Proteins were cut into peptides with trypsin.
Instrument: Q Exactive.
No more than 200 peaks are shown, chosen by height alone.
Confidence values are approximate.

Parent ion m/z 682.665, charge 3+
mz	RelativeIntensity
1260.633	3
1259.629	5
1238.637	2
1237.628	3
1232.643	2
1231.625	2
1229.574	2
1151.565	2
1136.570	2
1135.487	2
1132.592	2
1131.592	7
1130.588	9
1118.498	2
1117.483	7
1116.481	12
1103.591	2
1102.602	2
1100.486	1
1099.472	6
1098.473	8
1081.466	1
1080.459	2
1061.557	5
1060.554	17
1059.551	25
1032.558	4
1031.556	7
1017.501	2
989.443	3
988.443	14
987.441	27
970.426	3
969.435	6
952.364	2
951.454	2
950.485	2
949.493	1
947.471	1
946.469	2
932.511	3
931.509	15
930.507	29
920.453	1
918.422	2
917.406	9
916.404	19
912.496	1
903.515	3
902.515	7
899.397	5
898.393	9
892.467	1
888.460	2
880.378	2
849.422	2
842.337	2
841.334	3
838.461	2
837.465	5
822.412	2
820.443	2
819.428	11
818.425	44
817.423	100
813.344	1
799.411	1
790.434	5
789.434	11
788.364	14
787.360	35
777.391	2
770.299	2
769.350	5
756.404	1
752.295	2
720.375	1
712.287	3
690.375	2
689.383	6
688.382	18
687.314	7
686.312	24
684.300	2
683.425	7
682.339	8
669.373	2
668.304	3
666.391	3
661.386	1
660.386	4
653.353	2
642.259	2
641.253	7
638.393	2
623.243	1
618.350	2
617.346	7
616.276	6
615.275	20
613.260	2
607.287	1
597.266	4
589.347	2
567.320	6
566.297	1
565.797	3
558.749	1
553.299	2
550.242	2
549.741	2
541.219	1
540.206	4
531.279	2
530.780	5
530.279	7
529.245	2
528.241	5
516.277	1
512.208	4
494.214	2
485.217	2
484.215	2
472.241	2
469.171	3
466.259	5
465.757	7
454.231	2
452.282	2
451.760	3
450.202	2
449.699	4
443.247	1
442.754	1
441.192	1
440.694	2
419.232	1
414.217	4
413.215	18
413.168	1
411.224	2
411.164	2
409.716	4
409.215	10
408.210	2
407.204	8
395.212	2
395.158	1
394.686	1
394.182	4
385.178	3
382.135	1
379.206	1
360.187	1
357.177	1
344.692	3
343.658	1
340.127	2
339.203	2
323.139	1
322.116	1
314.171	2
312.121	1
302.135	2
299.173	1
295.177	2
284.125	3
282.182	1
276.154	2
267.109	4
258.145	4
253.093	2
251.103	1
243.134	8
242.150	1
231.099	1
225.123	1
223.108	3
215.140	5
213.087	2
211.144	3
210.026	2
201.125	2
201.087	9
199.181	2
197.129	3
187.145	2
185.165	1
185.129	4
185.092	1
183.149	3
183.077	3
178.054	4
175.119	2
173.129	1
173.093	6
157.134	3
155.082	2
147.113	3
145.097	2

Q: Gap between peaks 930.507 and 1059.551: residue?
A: Gap 129.044: glutamate (E), residue mass 129.043.

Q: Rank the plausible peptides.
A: SYRPLAEIEAETASDHEK (prob. 0.99)

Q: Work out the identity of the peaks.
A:
147.11 y1
276.15 y2
413.22 y3
528.24 y4
615.28 y5
686.31 y6
343.66 y6++
787.36 y7
394.18 y7++
916.40 y8
987.44 y9
1116.48 y10
558.75 y10++
1229.57 y11
251.10 b2
407.20 b3
617.35 b5
688.38 b6
344.69 b6++
817.42 b7
409.22 b7++
930.51 b8
465.76 b8++
1059.55 b9
530.28 b9++
1130.59 b10
565.80 b10++
1259.63 b11
258.15 y2-H2O
597.27 y5-H2O
668.30 y6-H2O
769.35 y7-H2O
385.18 y7-H2O++
898.39 y8-H2O
449.70 y8-H2O++
969.44 y9-H2O
1098.47 y10-H2O
549.74 y10-H2O++
799.41 b7-H2O
912.50 b8-H2O
223.11 a2
379.21 a3
589.35 a5
660.39 a6
902.52 a8
1031.56 a9
145.10 TA-CO internal
155.08 TA-H2O internal
157.13 LA-CO internal
173.09 TA internal
183.08 AE-H2O internal
183.15 PL-CO internal
185.13 LA internal
201.09 AE internal
211.14 PL internal
213.09 ET-H2O internal
215.14 EI-CO internal
225.12 EI-H2O internal
231.10 ET internal
243.13 EI internal
253.09 DH internal
267.11 HE internal
282.18 PLA internal
284.13 AET-H2O internal
302.14 AET internal
314.17 LAE internal
322.12 SDH-H2O internal
340.13 SDH internal
382.14 DHE internal
411.16 ASDH internal
411.22 PLAE internal
469.17 SDHE internal
653.35 PLAEIE internal
394.69 y7++ 13C
408.21 b3 13C
409.72 b7++ 13C
414.22 y3 13C
450.20 y8-H2O++ 13C
466.26 b8++ 13C
529.25 y4 13C
530.78 b9++ 13C
531.28 b9++ 13C2
550.24 y10-H2O++ 13C
566.30 b10++ 13C
616.28 y5 13C
618.35 b5 13C
661.39 a6 13C
687.31 y6 13C
689.38 b6 13C
788.36 y7 13C
818.43 b7 13C
819.43 b7 13C2
899.40 y8-H2O 13C
903.52 a8 13C
917.41 y8 13C
931.51 b8 13C
932.51 b8 13C2
988.44 y9 13C
989.44 y9 13C2
1032.56 a9 13C
1060.55 b9 13C
1061.56 b9 13C2
1099.47 y10-H2O 13C
1117.48 y10 13C
1131.59 b10 13C
1132.59 b10 13C2
1260.63 b11 13C